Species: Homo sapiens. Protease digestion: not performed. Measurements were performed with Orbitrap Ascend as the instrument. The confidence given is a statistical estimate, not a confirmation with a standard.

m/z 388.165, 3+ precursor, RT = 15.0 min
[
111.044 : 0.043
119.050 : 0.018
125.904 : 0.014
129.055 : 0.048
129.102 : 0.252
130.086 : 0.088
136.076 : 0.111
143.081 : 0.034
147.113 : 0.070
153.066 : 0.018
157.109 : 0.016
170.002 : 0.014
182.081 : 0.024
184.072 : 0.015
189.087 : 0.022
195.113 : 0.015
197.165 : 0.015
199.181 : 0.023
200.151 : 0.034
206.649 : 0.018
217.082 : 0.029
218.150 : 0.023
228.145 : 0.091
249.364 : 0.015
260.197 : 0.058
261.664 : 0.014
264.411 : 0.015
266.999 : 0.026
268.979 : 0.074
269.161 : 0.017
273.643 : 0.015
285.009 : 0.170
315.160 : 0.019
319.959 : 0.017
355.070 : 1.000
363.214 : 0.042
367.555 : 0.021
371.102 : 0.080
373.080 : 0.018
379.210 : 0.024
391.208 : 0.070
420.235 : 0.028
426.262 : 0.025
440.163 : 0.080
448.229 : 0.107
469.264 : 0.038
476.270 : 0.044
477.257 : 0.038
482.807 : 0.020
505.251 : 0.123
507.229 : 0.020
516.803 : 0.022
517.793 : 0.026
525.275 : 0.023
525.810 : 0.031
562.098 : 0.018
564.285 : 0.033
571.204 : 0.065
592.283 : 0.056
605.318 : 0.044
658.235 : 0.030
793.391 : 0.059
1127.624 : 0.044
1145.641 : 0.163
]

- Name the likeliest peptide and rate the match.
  {"RAYGGSM(ox)CAKC": "99%"}

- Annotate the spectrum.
  136.076: immonium Y
200.151: a(2)
228.145: b(2)
363.214: a(3)
391.208: b(3)
420.235: a(4)
448.229: b(4)
477.257: a(5)
505.251: b(5)
564.285: a(6)
571.204: y(5)
592.283: b(6)
658.235: y(6)

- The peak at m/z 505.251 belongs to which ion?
  The signal at m/z 505.251 corresponds to b(5), namely the first 5 residues (RAYGG), charge 1+.